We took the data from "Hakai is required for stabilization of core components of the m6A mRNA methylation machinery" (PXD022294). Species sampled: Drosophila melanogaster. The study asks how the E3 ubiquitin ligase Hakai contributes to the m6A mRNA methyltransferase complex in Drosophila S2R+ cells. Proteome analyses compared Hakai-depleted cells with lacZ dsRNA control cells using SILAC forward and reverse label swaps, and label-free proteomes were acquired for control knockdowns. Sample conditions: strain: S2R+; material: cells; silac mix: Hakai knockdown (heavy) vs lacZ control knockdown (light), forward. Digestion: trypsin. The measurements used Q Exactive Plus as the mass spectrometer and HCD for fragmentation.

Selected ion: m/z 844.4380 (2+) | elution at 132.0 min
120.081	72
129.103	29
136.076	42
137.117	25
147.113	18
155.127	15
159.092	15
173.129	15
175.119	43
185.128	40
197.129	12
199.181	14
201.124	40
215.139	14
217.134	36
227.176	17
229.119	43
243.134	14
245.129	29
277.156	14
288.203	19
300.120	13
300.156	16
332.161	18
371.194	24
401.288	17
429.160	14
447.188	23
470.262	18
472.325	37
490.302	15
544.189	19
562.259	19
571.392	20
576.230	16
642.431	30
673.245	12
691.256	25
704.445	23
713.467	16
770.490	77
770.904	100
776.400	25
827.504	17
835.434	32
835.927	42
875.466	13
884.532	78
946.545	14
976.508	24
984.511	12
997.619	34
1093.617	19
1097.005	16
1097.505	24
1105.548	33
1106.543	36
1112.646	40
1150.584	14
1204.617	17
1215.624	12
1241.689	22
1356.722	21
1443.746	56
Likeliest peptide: FPSDEDLNGAAVALLR 0.99
Modified residues: none
Molecular formula: C74H118N20O25
Precursor error: +2.2 ppm
Intensity explained: 65%
Protein: procollagen-proline 4-dioxygenase (PH4alphaEFB, Q9VA69)
Position in protein: 127-142
Protein's organism: Drosophila melanogaster
Stretches of unproven order: none
Assigned peaks: y15++ at 770.90, y9 at 884.53, y8 at 770.49, Imm-F at 120.08, y14 at 1443.75, int DL at 229.12, y1 at 175.12, precursor-NH3++ at 835.93, int DL-CO at 201.12, y11 at 1112.65, int AL at 185.13, y4 at 472.33, a2 at 217.13, y10 at 997.62, precursor-H2O++ at 835.43, y6 at 642.43, b2 at 245.13, b6 at 691.26, b4 at 447.19, y12 at 1241.69, y13 at 1356.72, y5 at 571.39, int PSDED at 544.19, y2 at 288.20, b3 at 332.16, int LL at 227.18, y3 at 401.29, y7 at 713.47, b5 at 576.23, int PSDE at 429.16, int LL-CO at 199.18, int PSD at 300.12, b6-H2O at 673.25